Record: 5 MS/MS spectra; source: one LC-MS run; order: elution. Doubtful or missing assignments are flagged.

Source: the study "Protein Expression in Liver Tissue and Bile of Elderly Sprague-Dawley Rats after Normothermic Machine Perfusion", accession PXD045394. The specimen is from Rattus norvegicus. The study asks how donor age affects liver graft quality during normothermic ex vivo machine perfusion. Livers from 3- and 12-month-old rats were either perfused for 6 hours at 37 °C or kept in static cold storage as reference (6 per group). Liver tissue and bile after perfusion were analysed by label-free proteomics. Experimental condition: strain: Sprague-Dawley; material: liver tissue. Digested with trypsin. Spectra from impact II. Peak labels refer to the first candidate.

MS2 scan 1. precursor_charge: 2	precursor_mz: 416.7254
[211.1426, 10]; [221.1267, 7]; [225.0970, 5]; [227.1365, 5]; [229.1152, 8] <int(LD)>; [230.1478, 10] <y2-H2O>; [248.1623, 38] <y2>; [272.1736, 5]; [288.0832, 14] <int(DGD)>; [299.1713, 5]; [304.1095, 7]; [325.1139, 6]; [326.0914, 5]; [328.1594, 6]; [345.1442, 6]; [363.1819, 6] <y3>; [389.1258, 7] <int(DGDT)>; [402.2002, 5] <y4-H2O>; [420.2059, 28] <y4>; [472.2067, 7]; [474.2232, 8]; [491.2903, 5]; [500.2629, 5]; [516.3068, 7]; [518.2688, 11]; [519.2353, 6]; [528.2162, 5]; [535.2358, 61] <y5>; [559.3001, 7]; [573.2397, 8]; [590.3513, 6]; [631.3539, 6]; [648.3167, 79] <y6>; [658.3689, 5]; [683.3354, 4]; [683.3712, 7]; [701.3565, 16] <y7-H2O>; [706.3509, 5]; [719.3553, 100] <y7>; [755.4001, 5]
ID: IALDGDTK (confidence 99%)
Molecular formula: C35H61N9O14 | Precursor mass error: +2.9 ppm | Source protein: Transketolase (Tkt, P50137)

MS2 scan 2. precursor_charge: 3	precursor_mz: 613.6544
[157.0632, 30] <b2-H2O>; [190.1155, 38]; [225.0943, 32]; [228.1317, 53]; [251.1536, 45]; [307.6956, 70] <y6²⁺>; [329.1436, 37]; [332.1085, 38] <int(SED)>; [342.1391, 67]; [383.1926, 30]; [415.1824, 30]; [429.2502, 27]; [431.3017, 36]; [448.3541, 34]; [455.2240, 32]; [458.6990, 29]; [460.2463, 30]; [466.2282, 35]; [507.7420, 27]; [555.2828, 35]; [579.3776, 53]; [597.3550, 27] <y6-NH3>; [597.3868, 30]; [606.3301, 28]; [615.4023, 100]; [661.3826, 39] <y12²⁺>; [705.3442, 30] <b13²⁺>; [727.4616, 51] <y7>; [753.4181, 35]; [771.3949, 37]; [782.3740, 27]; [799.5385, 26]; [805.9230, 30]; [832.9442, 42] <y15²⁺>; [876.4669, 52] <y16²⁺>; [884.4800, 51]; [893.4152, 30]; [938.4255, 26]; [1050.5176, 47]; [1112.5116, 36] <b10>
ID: SSEDVLHSWAIPSLGLK (confidence 45%)

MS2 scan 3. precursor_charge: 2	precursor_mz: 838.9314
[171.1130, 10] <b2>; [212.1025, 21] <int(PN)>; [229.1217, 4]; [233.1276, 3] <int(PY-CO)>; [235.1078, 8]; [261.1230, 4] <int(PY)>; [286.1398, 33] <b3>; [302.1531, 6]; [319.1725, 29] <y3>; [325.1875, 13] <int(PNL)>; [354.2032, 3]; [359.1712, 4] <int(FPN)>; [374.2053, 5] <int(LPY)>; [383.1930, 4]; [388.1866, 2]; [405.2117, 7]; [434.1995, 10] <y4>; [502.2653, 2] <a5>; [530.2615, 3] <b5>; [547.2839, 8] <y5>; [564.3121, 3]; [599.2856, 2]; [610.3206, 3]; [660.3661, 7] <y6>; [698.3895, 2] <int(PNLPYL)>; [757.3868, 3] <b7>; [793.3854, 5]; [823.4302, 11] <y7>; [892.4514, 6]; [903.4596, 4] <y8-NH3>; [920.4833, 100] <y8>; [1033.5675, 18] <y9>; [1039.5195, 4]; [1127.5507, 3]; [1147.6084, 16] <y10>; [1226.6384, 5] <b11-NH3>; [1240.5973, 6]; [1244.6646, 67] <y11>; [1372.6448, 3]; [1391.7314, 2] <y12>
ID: GLDFPNLPYLIDGSR (confidence 99%)
Molecular formula: C77H117N19O23 | Precursor mass error: -5.2 ppm

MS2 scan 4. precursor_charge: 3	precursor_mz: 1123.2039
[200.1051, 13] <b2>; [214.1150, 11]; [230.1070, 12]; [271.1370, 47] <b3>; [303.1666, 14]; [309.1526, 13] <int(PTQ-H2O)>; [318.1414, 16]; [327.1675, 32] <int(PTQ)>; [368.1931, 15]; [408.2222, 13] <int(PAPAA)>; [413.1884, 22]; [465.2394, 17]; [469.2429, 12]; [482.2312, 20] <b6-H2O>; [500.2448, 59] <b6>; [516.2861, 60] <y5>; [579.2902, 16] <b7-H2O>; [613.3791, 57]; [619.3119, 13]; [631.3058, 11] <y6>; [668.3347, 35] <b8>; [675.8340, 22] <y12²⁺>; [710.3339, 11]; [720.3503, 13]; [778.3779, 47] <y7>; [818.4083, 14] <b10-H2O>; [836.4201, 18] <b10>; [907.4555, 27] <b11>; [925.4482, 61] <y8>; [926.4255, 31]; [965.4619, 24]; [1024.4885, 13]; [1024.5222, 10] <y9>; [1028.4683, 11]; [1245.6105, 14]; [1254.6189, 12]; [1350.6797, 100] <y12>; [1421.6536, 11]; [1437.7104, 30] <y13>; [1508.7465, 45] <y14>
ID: AQAAASPAPAAGPGQMSFTFASPTQVFFDGANVR (confidence 90%)
Molecular formula: C150H223N41O46S | Precursor mass error: -5.7 ppm

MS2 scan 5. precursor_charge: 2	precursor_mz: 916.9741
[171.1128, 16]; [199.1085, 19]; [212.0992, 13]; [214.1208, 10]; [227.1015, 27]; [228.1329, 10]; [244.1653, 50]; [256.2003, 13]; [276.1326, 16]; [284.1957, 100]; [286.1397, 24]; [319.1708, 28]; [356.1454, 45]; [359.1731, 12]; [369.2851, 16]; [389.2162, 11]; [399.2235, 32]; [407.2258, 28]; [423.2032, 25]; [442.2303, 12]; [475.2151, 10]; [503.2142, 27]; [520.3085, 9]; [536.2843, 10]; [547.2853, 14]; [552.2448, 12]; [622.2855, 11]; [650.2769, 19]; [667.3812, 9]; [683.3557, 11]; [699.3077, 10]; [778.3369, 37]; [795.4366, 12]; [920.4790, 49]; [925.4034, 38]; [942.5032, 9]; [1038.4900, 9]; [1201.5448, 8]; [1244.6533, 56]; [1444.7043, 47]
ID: not identified